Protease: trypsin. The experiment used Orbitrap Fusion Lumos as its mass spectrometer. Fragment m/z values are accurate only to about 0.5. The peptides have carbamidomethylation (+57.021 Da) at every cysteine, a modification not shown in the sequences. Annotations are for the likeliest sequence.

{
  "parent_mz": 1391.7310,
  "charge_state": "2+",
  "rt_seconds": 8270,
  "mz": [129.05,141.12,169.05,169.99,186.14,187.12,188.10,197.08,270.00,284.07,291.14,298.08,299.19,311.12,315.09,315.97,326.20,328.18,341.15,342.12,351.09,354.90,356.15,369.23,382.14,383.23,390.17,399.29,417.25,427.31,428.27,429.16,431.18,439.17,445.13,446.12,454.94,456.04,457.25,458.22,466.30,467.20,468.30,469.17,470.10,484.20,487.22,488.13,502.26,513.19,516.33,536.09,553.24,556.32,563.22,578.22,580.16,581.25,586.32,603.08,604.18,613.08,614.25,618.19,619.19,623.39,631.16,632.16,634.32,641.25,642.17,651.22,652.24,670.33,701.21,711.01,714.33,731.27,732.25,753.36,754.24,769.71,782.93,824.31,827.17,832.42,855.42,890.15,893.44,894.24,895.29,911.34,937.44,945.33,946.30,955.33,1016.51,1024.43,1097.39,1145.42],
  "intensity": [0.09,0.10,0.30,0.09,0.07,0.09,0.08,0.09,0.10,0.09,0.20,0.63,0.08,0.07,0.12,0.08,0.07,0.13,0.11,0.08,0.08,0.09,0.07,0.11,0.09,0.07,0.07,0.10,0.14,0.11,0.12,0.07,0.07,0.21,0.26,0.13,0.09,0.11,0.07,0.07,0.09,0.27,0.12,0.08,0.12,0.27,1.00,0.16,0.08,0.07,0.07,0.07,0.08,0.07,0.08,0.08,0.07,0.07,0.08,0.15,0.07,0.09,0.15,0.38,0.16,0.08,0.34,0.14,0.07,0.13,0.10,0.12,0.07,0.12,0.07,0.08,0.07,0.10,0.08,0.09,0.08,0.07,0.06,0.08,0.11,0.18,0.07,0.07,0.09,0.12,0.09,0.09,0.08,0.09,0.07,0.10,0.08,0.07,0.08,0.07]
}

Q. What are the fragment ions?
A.
291.14 y(3)
390.17 y(4)
487.22 y(5)
618.19 y(6)
731.27 y(7)
832.42 y(8)
1016.51 y(10)
187.12 b(2)
284.07 b(3)
484.20 b(5)
631.16 b(6)
1097.39 b(11)
129.05 y(1)-H2O
714.33 y(7)-NH3
169.05 b(2)-H2O
488.13 y(5) iso1
619.19 y(6) iso1
632.16 b(6) iso1

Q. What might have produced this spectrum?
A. GEPAEFPVNGVIAGWIEALTLMPVGSK
Assignment confidence: 99%

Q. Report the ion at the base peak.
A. At m/z 487.22 the ion is y(5), which denotes the last 5 residues (PVGSK), charge 1+.

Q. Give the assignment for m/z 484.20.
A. Identity of m/z 484.20: b(5) - the first 5 residues (GEPAE), charge 1+.

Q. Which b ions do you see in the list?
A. b2, b3, b5, b6 and b11.